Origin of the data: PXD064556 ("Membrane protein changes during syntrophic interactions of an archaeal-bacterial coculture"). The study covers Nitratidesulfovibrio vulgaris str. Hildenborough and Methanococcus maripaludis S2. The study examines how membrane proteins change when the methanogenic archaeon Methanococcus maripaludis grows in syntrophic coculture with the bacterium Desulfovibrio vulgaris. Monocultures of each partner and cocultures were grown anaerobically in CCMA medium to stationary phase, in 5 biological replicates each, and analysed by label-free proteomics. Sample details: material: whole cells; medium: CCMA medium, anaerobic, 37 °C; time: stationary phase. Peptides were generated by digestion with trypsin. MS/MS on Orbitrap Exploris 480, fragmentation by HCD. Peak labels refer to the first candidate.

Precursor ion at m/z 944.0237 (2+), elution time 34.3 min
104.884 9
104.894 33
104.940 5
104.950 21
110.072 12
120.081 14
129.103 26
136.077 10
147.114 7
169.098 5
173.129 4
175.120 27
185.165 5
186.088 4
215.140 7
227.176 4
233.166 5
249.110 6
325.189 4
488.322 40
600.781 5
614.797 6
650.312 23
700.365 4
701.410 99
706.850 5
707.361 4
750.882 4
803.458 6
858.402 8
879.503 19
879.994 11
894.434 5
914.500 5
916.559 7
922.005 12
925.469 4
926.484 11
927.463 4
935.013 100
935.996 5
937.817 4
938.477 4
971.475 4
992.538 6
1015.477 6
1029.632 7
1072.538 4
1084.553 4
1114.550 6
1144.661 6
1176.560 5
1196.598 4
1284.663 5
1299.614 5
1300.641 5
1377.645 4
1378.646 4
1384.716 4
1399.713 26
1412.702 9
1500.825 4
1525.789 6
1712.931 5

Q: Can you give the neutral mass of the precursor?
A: Computed: 1886.033 Da. Method: (m/z − 1.00728) × 2.

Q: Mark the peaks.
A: {"y1 +R": 175.120, "y4 +TLV": 488.322, "y7 +TVD": 803.458, "y8 +L": 916.559, "y9 +I": 1029.632, "y10 +D": 1144.661, "y12^2 +TR": 701.410, "y16^2": 879.503, "b8": 858.402, "b9 +I": 971.475, "b10 +L": 1084.553, "b12 +TV": 1284.663, "b13 +D": 1399.713, "b13^2": 700.365, "b14^2 +T": 750.882, "b16 +LV": 1712.931, "prec-18^2": 935.013, "int(LT)": 215.140, "int(IL)": 227.176}

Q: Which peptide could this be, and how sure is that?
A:
1. EAGIDTRDILTVDTLVR - confident, 99%

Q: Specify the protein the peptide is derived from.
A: Fructose-1,6-bisphosphatase (glpX, Q72BU5, Nitratidesulfovibrio vulgaris), residues 249 to 265.

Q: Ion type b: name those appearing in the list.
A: b8, b9, b10, b12, b13, b14 and b16.

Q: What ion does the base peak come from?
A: Ion prec-18^2 is the peak at m/z 935.013: the whole peptide after loss of water.